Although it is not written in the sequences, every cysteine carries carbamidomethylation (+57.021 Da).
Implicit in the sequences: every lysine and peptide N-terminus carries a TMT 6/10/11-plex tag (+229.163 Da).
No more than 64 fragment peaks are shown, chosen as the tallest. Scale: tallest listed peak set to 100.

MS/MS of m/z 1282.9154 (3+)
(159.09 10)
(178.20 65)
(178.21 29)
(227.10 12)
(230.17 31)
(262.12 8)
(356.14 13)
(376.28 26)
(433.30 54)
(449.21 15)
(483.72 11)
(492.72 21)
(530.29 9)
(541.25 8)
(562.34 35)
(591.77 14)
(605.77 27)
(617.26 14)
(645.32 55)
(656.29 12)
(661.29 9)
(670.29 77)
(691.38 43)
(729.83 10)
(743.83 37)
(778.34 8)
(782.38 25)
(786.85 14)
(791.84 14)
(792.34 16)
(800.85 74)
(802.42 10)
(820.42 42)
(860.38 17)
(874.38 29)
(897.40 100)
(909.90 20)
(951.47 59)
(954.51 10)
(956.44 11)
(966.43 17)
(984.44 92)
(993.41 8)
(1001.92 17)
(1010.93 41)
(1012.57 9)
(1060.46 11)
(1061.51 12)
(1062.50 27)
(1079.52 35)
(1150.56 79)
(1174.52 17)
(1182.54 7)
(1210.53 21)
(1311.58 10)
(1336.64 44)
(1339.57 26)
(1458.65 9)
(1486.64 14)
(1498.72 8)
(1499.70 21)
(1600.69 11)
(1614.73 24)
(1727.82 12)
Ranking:
1. WNDHDSPEEFNFASDVLDYWAQMEEEGK	0.99
Modified residues: only the fixed ones
Molecular formula: C166[13C]8H242N38[15N]2O57S
Monoisotopic mass: 3845.7197 Da
Precursor error: +1.2 ppm
Source protein: Acyl-coenzyme A synthetase ACSM1, mitochondrial (Acsm1, Q91VA0)
Species: Mus musculus
Observed mass: 3845.724 Da
Residues the ladder does not order: W1-N2, S14-D15
Assignments: 897.40 b_5, 984.44 b_6, 1150.56 y_8, 670.29 b_9^2, 800.85 b_11^2, 951.47 y_6, 645.32 b_3, 433.30 y_2, 1336.64 y_9, 691.38 y_4, 820.42 y_5, 1010.93 b_15^2, 743.83 b_10^2, 562.34 y_3, 1079.52 y_7, 230.17 cleaved tag, 874.38 b_12^2, 605.77 b_8^2, 1062.50 y_7-NH3, 376.28 y_1, 1339.57 b_9, 782.38 b_4, 1614.73 y_11, 1499.70 y_10, 492.72 b_6^2, 1210.53 b_8, 909.90 b_13^2, 966.43 b_6-H2O, 1001.92 b_15-H2O^2, 1174.52 b_18^2, 792.34 b_11-NH3^2, 449.21 b_5^2, 791.84 b_11-H2O^2, 617.26 int. PEEFN, 1486.64 b_10, 356.14 int. PEE, 1727.82 y_12, 1061.51 y_7-H2O, 227.10 int. PE, 483.72 b_6-H2O^2, 1060.46 b_16^2, 956.44 a_6, 1600.69 b_11, 802.42 y_5-H2O, 1311.58 a_9, 159.09 imm W, 661.29 b_9-H2O^2, 530.29 b_2, 1458.65 a_10, 541.25 b_7^2, 262.12 int. FN, 1182.54 a_8

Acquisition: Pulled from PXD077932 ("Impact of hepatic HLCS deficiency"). The origin of the sample is Mus musculus. The sample: run type: fraction series; material: liver; genotype: Hlcs floxed; time: 24 h fasted; tmt mix: eGFP-injected control and iCre-injected Hlcs liver knockout; fraction: 1. The proteins were cleaved with trypsin. Spectra were recorded on Orbitrap Fusion Lumos using HCD fragmentation.